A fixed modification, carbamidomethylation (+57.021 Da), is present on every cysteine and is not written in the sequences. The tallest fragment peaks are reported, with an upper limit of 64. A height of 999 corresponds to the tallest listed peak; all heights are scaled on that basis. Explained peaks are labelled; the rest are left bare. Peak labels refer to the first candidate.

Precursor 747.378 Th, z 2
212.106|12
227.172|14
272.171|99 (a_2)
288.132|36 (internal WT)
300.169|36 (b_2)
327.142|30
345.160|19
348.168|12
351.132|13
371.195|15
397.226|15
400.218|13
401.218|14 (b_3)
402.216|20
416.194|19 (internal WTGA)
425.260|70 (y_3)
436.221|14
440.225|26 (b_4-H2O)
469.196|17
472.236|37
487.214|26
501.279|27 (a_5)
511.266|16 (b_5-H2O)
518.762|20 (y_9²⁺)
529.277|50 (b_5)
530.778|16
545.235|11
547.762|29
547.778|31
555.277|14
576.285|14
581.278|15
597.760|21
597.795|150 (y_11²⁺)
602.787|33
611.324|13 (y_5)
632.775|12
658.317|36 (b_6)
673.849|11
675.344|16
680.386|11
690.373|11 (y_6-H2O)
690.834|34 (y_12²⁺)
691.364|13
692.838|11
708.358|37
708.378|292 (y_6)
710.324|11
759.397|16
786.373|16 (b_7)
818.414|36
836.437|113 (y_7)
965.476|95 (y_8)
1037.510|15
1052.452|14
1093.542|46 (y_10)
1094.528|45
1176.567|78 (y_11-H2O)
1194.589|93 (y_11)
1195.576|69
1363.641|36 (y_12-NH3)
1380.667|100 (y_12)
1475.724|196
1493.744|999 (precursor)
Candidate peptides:
1) LWTGAEQPADHLR	very strong, 99%
Modifications: none | Calculated mass: 1492.7423 Da | Intensity explained: 73% | Backbone bonds with an ion: 9 of 12 | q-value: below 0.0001 | Protein: Pre-heme d1 synthase (Amuc_0791, B2UQ90) | Location: 7-19 | Neutral mass: 1492.741 Da

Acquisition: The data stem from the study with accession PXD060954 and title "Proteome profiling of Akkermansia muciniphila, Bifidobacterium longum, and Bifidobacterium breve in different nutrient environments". The sample was prepared from Akkermansia muciniphila ATCC BAA-835. The proteins underwent trypsin digestion. The peptides were measured on timsTOF Pro.